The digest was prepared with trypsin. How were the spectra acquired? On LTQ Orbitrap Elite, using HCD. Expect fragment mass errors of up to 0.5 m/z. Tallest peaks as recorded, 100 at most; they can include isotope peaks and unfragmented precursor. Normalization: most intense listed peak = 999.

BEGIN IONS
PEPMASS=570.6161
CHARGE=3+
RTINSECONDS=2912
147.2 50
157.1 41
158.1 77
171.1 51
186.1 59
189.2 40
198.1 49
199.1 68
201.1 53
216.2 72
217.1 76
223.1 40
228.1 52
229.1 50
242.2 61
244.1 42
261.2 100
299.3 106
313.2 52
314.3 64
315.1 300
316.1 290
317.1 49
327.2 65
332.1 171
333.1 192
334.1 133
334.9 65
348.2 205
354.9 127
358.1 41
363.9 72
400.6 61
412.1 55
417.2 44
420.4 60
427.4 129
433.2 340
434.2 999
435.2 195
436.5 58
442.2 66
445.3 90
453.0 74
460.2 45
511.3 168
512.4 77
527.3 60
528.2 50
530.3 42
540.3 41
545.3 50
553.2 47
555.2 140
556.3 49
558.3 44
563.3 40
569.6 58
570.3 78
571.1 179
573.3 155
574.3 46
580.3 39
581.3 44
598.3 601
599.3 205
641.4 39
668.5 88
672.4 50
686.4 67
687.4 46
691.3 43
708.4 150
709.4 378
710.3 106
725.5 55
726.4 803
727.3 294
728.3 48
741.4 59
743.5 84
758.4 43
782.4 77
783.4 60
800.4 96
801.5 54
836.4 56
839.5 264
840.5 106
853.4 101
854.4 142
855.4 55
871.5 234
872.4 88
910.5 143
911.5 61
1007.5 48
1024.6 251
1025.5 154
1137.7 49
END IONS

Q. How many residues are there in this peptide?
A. It contains 16 residues.

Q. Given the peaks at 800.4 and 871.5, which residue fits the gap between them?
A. Measured gap 71.1 versus residue mass 71.0: a match to alanine (A).

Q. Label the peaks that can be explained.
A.
147.2,y1+
198.1,b3-H2O+
216.2,b3+
261.2,y2+
327.2,b4-H2O+
348.2,y3+
427.4,b9-H2O++
442.2,b5-H2O+
460.2,b5+
511.3,y4+
512.4,y4+ M+1
555.2,b6-H2O+
556.3,b6-H2O+ M+1
573.3,b6+
574.3,b6+ M+1
580.3,y5-H2O+
581.3,y5-NH3+
598.3,y5+
599.3,y5+ M+1
668.5,b7-H2O+
686.4,b7+
708.4,y6-H2O+
709.4,y6-NH3+
710.3,y6-NH3+ M+1
726.4,y6+
727.3,y6+ M+1
800.4,b8+
801.5,b8+ M+1
839.5,y7+
840.5,y7+ M+1
853.4,b9-H2O+
871.5,b9+
872.4,b9+ M+1
910.5,y8+
911.5,y8+ M+1
1024.6,y9+
1025.5,y9+ M+1
1137.7,y10+

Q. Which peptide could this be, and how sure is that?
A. GASEDLINALQSYSNK
Conf.: secure

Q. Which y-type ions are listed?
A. y1, y2, y3, y4, y5, y6, y7, y8, y9 and y10.

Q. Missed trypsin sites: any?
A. Missed sites: 0.

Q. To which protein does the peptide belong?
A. Pyruvate:ferredoxin oxidoreductase (Ccel_1164, B8I021, Ruminiclostridium cellulolyticum), residues 926 to 941.